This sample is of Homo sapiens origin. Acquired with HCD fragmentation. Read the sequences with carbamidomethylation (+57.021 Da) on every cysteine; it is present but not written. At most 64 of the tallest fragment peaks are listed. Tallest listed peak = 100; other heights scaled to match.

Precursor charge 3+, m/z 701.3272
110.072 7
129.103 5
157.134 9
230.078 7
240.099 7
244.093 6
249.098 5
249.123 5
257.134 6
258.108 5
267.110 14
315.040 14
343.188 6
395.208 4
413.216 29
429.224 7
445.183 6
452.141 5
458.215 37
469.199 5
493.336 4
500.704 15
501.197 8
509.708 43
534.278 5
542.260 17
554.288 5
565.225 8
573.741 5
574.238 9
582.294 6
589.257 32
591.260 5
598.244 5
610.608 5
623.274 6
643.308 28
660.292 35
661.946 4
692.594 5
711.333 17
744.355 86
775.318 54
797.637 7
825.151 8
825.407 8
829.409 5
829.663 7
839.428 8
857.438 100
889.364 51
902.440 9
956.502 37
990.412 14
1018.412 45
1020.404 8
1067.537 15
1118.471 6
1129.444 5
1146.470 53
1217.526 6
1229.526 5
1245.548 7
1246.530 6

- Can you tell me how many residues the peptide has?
  17 residues in total.

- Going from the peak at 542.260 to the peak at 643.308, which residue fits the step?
  The residue matching the gap of 101.048 is threonine (T), residue mass 101.048.

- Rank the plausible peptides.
  1. RWDMADNEQVLTTEHEK (confidence 99%)

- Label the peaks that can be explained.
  {"857.44": "y7", "744.36": "y6", "775.32": "b6", "1146.47": "b9", "889.36": "b7", "1018.41": "b8", "509.71": "b8^2", "458.22": "b3", "956.50": "y8", "660.29": "b5", "589.26": "b4", "413.22": "y3", "643.31": "y5", "542.26": "y4", "1067.54": "y9-17", "500.70": "b8-18^2", "990.41": "a8", "267.11": "internal EH", "565.23": "b9-17^2", "839.43": "y7-18", "501.20": "b8-17^2", "1245.55": "b10", "230.08": "internal DN", "240.10": "internal EQ-18", "110.07": "immonium H", "429.22": "y7^2", "623.27": "b10^2", "1118.47": "a9", "244.09": "internal NE", "343.19": "b2", "445.18": "b7^2", "534.28": "y9-17^2", "129.10": "y1-18", "573.74": "b9^2", "249.10": "internal EH-18", "1129.44": "b9-17", "258.11": "internal EQ", "395.21": "y3-18"}